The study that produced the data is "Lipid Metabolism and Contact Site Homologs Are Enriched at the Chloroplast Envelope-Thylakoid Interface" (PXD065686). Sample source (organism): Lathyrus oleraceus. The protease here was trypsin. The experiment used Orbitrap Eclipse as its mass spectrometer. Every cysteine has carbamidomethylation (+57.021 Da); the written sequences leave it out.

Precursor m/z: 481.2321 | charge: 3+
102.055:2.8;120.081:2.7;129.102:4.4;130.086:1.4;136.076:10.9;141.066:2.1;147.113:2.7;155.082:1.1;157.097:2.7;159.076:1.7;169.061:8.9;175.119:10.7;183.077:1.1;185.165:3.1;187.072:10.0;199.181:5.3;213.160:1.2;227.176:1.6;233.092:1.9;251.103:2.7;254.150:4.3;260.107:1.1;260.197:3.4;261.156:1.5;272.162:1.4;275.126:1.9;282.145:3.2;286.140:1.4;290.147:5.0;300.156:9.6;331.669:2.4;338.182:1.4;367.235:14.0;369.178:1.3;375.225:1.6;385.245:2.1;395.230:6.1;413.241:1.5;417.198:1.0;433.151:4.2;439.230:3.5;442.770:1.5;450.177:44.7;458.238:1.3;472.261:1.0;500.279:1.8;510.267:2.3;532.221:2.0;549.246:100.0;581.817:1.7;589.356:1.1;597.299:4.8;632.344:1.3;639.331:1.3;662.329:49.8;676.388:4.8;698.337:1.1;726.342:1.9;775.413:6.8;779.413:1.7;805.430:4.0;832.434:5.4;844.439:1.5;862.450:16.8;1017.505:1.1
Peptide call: SPTTLSEESATYR - 0.90
Mods: none
Precursor mass error: +0.8 ppm
Intensity explained: 12%
Protein: PsbP domain-containing protein 5 (KIW84_050957, A0A9D5AFB2)
Location: 402-414
Taxon: Pisum sativum
Precursor neutral mass: 1440.674 Da
Order taken from the database: S1-T3, T4-E7
Peak identities: imm(Y) (136.076), y1 (175.119), y5-H2O 2+ (290.147), y5 (597.299), y3 (439.230), imm(E) (102.055), a2 (157.097), y4 (510.267), y6 (726.342), b3 (286.140), y2 (338.182), b4-H2O (369.178), b7-H2O (698.337)
Probably mixed in: EGLIVCDR, 2+, precursor 481.24. Ions: b2 (187.072), b3 (300.156), b4 (413.241), y3 (450.177), y4 (549.246), y5 (662.329), y6 (775.413), y7 (832.434)